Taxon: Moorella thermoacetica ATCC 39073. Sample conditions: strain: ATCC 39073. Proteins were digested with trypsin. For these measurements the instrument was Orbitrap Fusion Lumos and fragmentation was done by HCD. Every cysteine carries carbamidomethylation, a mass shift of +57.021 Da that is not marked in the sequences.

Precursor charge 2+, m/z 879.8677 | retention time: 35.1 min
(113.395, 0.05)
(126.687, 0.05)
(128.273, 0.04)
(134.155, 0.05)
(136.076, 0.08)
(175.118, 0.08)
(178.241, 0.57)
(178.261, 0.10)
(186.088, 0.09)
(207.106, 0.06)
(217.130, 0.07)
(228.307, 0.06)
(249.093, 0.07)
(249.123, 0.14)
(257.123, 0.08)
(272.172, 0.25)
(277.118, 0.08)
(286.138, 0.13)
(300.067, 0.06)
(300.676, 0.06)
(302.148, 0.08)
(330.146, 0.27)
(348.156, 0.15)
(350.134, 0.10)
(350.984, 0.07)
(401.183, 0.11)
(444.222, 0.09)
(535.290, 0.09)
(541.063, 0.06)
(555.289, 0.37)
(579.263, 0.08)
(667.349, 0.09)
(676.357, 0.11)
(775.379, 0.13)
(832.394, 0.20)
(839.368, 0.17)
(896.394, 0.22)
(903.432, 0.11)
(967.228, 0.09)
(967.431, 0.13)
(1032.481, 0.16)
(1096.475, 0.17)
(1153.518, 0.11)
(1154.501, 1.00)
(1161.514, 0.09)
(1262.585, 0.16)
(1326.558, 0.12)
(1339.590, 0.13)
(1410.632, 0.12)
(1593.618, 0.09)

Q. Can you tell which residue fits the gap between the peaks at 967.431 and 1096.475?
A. The interval measures 129.044 and matches glutamate (E), residue mass 129.043.

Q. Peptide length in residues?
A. A total of 16 residues.

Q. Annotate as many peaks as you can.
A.
m/z 136.076: imm(Y)
m/z 175.118: y1
m/z 286.138: b3
m/z 444.222: y4-64
m/z 579.263: y5
m/z 832.394: y8-64
m/z 839.368: y7
m/z 896.394: y8
m/z 903.432: y9-64
m/z 967.431: y9
m/z 1096.475: y10
m/z 1161.514: y11-64
m/z 1326.558: y12

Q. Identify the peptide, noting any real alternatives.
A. DAVM[+15.9949]TEEAGPYAGM[+15.9949]ER, 0.99

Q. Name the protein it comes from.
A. Valine--tRNA ligase (valS, Q2RL27), residues 301 to 316 (shared; other genes: 1).

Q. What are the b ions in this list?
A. b3.

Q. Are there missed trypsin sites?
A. No, none.